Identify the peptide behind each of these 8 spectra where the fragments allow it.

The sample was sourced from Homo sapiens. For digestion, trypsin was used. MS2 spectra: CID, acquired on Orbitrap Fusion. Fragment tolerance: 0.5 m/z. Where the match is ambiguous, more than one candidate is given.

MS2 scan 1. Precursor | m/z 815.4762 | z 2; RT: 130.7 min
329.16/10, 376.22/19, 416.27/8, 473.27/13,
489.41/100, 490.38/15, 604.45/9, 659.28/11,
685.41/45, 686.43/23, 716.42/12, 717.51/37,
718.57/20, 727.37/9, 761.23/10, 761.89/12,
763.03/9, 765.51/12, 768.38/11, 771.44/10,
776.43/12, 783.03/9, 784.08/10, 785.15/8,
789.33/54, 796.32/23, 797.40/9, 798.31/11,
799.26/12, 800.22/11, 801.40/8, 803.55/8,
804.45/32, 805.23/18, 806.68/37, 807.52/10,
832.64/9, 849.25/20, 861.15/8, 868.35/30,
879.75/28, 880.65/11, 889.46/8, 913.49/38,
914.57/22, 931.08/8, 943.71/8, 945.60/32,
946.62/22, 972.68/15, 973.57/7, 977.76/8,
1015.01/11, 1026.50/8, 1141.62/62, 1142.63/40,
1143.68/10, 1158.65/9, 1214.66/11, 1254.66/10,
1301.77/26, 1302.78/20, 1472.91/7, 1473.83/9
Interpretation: (tmt)-VSGPDLDLN(deam)LK(tmt) (99%)
Theoretical neutral mass: 1628.9391 Da
Cleavages seen: 9 of 10
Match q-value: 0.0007
From protein: Neuroblast differentiation-associated protein AHNAK (AHNAK, Q09666)
Residues: 5297-5307
Protein's organism: Homo sapiens
Fragment annotation: 489.41 (y2), 1141.62 (b9), 685.41 (b5), 1142.63 (b9 13C), 913.49 (b7), 717.51 (y4), 806.68 (precursor-H2O(2+)), 945.60 (y6), 1301.77 (y10), 686.43 (b5 13C), 914.57 (b7 13C), 946.62 (y6 13C), 1302.78 (y10 13C), 718.57 (y4 13C), 376.22 (y1), 490.38 (y2 13C), 473.27 (b3), 1214.66 (y9), 1254.66 (b10), 329.16 (b1), 604.45 (y3), 832.64 (y5), 1026.50 (b8), 416.27 (b2)

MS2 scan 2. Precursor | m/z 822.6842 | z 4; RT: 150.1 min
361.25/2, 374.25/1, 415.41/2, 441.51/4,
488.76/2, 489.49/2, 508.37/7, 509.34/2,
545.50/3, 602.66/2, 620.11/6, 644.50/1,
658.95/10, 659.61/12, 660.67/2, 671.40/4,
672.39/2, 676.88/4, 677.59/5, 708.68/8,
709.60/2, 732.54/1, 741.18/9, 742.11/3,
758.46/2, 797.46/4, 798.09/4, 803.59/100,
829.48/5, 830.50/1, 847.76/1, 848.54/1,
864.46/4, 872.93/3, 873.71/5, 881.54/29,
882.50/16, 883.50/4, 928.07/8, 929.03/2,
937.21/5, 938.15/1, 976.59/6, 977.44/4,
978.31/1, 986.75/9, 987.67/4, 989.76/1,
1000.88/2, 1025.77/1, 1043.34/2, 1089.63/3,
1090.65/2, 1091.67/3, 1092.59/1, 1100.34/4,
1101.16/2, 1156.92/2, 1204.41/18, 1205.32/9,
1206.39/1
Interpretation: (tmt)-GDLENAFLNLVQC(triox)IQNK(tmt)PLYFADR (90%)
Theoretical neutral mass: 3286.7062 Da
Cleavages seen: 13 of 23
From protein: Annexin A2 (ANXA2, P07355)
Residues: 250-273
Protein's organism: Homo sapiens
Fragment annotation: 881.54 (y7), 1204.41 (b17(2+)), 882.50 (y7 13C), 658.95 (b10(2+)), 741.18 (y10(2+)), 986.75 (y14(2+)), 708.68 (b11(2+)), 928.07 (y13-H2O(2+)), 508.37 (y4), 976.59 (b7), 620.11 (y8(2+)), 937.21 (y13(2+)), 829.48 (b6), 1100.34 (y16(2+)), 671.40 (y5), 441.51 (y7(2+)), 977.44 (b7 13C), 797.46 (y11(2+)), 676.88 (y9(2+)), 1089.63 (b8), 872.93 (y12(2+)), 1090.65 (b8 13C), 509.34 (y4 13C), 672.39 (y5 13C), 830.50 (b6 13C)

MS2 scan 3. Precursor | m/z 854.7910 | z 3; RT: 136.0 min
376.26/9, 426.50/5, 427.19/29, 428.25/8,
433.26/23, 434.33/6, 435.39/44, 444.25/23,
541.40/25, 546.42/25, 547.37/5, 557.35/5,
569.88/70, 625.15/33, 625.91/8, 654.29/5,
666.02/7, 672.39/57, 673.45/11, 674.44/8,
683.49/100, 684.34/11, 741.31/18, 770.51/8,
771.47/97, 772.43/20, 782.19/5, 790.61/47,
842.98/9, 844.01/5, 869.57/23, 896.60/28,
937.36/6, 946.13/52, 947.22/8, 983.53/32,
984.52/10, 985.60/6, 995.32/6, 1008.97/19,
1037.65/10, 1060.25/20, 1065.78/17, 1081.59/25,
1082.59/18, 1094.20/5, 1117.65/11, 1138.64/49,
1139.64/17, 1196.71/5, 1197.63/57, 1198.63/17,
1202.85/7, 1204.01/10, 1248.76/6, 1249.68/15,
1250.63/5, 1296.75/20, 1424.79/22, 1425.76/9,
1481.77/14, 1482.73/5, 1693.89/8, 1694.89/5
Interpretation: (tmt)-VDIDVPDVDVQGPDWH(cam)LK(tmt) (30%); or something else (70%)
Fragment annotation: 683.49 (y3), 771.47 (b5), 569.88 (y7(2+)), 1197.63 (b9), 672.39 (b4), 946.13 (y14(2+)), 1138.64 (y7), 790.61 (y11(2+)), 435.39 (y4(2+)), 983.53 (b7), 896.60 (y13(2+)), 541.40 (y6(2+)), 1081.59 (y6), 869.57 (y4), 444.25 (b2), 1424.79 (b11), 1060.25 (y16(2+)), 1296.75 (b10), 772.43 (b5 13C), 741.31 (b12(2+) or y10(2+)), 1139.64 (y7 13C), 1198.63 (b9 13C), 1249.68 (y8-NH3), 1481.77 (b12), 684.34 (y3 13C), 673.45 (b4 13C), 1117.65 (y17(2+)), 984.52 (y5), 1037.65 (b16(2+)), 1425.76 (b11 13C), 376.26 (y1), 1693.89 (b14), 985.60 (y5 13C), 1248.76 (y8-H2O), 1250.63 (y8-NH3 13C), 654.29 (b4-H2O), 1094.20 (b17(2+)), 1482.73 (b12 13C), 557.35 (b3)

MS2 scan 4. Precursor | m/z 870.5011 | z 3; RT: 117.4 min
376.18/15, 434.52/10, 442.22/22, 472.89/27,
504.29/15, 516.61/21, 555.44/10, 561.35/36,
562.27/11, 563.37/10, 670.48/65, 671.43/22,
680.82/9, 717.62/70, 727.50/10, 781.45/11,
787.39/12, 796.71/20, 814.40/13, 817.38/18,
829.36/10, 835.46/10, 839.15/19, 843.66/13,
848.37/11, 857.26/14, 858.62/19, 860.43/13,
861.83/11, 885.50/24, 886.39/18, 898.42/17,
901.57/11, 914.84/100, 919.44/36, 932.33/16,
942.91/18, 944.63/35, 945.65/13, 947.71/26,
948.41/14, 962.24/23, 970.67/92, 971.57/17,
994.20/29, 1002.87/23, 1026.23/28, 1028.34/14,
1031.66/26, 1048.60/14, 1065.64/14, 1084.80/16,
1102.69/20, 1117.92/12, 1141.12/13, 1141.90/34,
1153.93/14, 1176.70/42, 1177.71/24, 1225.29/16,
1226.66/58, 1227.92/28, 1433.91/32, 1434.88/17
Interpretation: (tmt)-VLIN(deam)GSAYQPSFASPNK(tmt)K(tmt) (99%)
Theoretical neutral mass: 2608.4833 Da
Cleavages seen: 14 of 17
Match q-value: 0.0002
From protein: Isoform A of Protein SON (SON, P18583-2)
Residues: 2089-2106
Protein's organism: Homo sapiens
Fragment annotation: 970.67 (y14(2+)), 717.62 (y9(2+)), 670.48 (b4), 1176.70 (b9), 944.63 (y4), 1433.91 (y9), 472.89 (y4(2+) or y9-H2O(3+)), 1031.66 (y5), 885.50 (b7), 1177.71 (b9 13C), 442.22 (b2), 671.43 (b4 13C), 1102.69 (y6), 1434.88 (y9 13C), 898.42 (y12(2+)), 1084.80 (y16(2+)), 376.18 (y1), 1048.60 (b8), 1028.34 (y15(2+)), 814.40 (b6), 945.65 (y4 13C), 1141.12 (y17(2+)), 1117.92 (b17(2+)), 555.44 (b3), 727.50 (b5), 680.82 (b11(2+))

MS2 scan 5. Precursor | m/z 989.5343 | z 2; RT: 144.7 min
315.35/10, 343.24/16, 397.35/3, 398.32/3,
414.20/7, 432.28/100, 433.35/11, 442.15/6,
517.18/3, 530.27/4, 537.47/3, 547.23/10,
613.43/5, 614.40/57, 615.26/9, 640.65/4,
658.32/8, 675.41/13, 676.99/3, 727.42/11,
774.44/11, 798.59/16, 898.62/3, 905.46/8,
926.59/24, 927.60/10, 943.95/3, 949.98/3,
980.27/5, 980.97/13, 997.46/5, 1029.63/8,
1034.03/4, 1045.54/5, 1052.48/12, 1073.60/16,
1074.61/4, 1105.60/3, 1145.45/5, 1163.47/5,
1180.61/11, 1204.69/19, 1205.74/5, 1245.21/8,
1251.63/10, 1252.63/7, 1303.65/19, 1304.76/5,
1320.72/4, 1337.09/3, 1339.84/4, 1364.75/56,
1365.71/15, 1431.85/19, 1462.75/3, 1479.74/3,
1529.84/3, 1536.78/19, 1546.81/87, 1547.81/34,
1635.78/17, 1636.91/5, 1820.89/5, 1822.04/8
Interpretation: (tmt)-IVGDLAQFMVQN(deam)GLSR (90%)
Theoretical neutral mass: 1977.0556 Da
Cleavages seen: 12 of 15
From protein: Pyruvate carboxylase, mitochondrial (PC, P11498)
Residues: 913-928
Protein's organism: Homo sapiens
Fragment annotation: 432.28 (y4), 1546.81 (b12), 614.40 (b4), 1364.75 (y12), 1547.81 (b12 13C), 926.59 (b7), 1431.85 (b11), 1204.69 (b9), 1303.65 (b10), 1536.78 (y14), 1635.78 (y15), 343.24 (b1), 798.59 (b6), 1073.60 (b8), 1365.71 (y12 13C), 675.41 (y6), 1052.48 (y9), 1180.61 (y10), 433.35 (y4 13C), 727.42 (b5), 774.44 (y7), 547.23 (y5), 1251.63 (y11), 315.35 (a1), 927.60 (b7 13C), 615.26 (b4 13C), 658.32 (y6-NH3), 905.46 (y8), 1252.63 (y11 13C), 1304.76 (b10 13C), 1205.74 (b9 13C), 1636.91 (y15 13C), 530.27 (y5-NH3), 1074.61 (b8 13C), 1479.74 (y13), 1529.84 (b12-NH3), 898.62 (a7), 1462.75 (y13-NH3)

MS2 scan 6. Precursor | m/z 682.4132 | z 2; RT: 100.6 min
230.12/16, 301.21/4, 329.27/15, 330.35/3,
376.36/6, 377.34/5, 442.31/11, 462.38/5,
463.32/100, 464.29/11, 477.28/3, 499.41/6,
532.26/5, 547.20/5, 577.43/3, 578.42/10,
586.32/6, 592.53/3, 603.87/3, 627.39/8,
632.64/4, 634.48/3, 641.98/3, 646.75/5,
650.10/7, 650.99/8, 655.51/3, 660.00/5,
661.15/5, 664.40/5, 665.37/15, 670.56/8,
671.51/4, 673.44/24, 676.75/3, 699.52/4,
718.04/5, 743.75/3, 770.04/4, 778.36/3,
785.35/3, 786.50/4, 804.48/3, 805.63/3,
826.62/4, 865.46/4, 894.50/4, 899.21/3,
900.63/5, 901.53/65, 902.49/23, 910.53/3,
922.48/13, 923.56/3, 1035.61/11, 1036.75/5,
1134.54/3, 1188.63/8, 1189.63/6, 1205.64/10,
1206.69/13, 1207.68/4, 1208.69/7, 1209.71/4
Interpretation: (tmt)-VIGSLSN(deam)SK(tmt) (99%)
Theoretical neutral mass: 1362.8124 Da
Cleavages seen: 8 of 8
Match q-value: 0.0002
From protein: Endothelin-converting enzyme 1 (ECE1, P42892)
Residues: 739-747
Protein's organism: Homo sapiens
Fragment annotation: 463.32 (y2), 901.53 (b7), 673.44 (precursor-H2O(2+)), 902.49 (b7 13C), 329.27 (b1), 665.37 (y4), 922.48 (y7), 464.29 (y2 13C), 442.31 (b2), 1035.61 (y8), 578.42 (y3), 499.41 (b3), 376.36 (y1), 586.32 (b4), 1036.75 (y8 13C), 699.52 (b5), 786.50 (b6), 865.46 (y6), 301.21 (a1), 923.56 (y7 13C)

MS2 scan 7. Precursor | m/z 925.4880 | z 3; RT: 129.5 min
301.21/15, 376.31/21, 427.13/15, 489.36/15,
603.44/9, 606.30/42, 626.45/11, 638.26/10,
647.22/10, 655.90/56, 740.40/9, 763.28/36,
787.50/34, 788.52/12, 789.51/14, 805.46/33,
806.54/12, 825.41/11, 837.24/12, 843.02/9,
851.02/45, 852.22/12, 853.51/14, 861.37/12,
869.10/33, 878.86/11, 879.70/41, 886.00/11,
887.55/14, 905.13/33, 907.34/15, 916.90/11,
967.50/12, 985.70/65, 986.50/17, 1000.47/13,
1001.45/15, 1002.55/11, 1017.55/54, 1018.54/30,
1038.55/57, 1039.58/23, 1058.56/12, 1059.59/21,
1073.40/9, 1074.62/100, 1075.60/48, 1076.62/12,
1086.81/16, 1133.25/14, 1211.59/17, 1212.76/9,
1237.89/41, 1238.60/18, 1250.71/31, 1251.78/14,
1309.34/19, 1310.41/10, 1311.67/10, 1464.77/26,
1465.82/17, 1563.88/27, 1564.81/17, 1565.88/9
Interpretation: (tmt)-APEVNLNAPDVDVHGPDW(ox)NLK(tmt) (75%); or something else (25%)
Fragment annotation: 1074.62 (y7), 985.70 (b17(2+)), 1038.55 (b8), 655.90 (y9(2+)), 1017.55 (y6), 1075.60 (y7 13C), 851.02 (b14(2+)), 606.30 (y8(2+)), 1237.89 (y20(2+)), 879.70 (b15(2+)), 763.28 (y11(2+)), 787.50 (y4-H2O), 869.10 (y13(2+)), 805.46 (y4), 1250.71 (b10), 1018.54 (y6 13C), 1563.88 (b13), 1464.77 (b12), 1039.58 (b8 13C), 376.31 (y1), 1465.82 (b12 13C), 1211.59 (y8), 1564.81 (b13 13C), 1086.81 (b18(2+)), 489.36 (y2), 301.21 (b1), 1251.78 (b10 13C), 853.51 (b6), 806.54 (y4 13C), 967.50 (b7), 626.45 (b4), 603.44 (y3), 1212.76 (y8 13C), 740.40 (b5)

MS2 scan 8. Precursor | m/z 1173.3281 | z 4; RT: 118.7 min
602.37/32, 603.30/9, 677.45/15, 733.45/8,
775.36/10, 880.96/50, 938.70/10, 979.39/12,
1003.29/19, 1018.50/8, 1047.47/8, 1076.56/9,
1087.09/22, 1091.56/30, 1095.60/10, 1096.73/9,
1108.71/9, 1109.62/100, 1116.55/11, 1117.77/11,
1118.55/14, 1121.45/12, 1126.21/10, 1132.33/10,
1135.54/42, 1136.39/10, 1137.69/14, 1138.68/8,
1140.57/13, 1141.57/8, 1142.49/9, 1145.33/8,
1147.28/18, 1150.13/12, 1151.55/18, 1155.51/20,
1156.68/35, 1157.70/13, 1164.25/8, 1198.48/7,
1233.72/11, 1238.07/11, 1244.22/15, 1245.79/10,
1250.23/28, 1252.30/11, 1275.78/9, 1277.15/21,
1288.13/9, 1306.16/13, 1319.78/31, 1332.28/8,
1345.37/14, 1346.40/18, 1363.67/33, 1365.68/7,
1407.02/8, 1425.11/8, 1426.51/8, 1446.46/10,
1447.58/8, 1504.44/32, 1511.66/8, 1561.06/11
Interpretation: (tmt)-ANTSGDFEK(tmt)DDDAYK(tmt)TEDSDDIHFEPVVQMPEK(tmt) selected as M+1 (85%); or something else (15%)
Theoretical neutral mass: 4688.2887 Da
Cleavages seen: 10 of 32
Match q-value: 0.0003
Fragment annotation: 1135.54 (b24(3+)), 1156.68 (y8), 1504.44 (b21(2+)), 602.37 (y3), 1319.78 (b29(3+)), 1277.15 (b28(3+)), 1003.29 (b21(3+)), 1244.22 (b27(3+)), 1157.70 (y8 13C), 1561.06 (b22(2+)), 775.36 (b6), 1288.13 (b17(2+)), 733.45 (y4)